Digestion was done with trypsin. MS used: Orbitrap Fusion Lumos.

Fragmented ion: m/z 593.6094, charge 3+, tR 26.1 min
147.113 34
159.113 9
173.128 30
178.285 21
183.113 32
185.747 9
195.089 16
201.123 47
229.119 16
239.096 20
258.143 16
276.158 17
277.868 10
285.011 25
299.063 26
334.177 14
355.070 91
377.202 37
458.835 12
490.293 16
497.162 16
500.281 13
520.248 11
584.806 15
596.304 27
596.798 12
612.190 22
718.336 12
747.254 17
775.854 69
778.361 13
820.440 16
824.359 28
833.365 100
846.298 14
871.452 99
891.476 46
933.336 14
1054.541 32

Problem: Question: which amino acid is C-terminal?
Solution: Lysine (K)

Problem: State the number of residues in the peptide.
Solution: A total of 15 residues.

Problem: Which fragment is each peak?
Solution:
147.11  y1 +K
276.16  y2 +E
377.20  y3 +T
490.29  y4 +I
820.44  y7 +SDK
891.48  y8 +A
1054.54  y9 +Y
596.30  y10++ +H
718.34  y12++ +EN[+0.9840]
775.85  y13++ +D
833.37  y14++ +N[+0.9840]
229.12  b2 +LN[+0.9840]
258.14  y2-H2O
824.36  y14-H2O++
201.12  a2
497.16  int(DEN[+0.9840]H)

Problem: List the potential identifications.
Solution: {"LN[+0.9840]DEN[+0.9840]HYASDKITEK": "confident"}

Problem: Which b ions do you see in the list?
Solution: b2.

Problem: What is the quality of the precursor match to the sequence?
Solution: A theoretical m/z of 593.6075 puts the error at +3.2 ppm.

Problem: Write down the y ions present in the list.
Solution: y1, y2, y3, y4, y7, y8, y9, y10, y12, y13 and y14.